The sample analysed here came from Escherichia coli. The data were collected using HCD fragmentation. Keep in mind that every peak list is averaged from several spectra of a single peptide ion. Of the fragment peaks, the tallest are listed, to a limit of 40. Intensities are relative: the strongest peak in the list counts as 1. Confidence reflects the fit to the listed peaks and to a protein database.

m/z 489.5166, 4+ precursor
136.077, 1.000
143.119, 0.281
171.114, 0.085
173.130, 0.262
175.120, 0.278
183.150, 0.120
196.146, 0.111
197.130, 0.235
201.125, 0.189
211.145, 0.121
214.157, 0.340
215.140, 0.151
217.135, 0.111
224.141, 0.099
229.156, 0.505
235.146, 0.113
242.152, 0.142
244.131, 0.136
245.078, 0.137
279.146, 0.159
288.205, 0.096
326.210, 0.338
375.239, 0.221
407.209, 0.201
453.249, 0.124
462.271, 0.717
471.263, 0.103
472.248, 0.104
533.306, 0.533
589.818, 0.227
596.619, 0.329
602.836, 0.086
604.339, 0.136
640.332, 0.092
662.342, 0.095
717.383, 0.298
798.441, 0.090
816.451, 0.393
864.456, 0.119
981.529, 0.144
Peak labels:
m/z 175.12: y1
m/z 288.21: y2
m/z 375.24: y3
m/z 462.27: y4
m/z 533.31: y5
m/z 604.34: y6
m/z 242.15: b2
m/z 472.25: y9-H2O^2
m/z 224.14: b2-H2O
m/z 864.46: b8-NH3
m/z 602.84: b11-H2O^2
m/z 214.16: a2
m/z 640.33: int. PDKAID
Match: QLPDKAIDLIDEAASSIR
How sure: highly likely
Monoisotopic mass: 1954.0371 Da; Explained intensity: 33%; Bond coverage: 7 of 17; Source protein: Chaperone protein ClpB (clpB, P63284); Protein's organism: Escherichia coli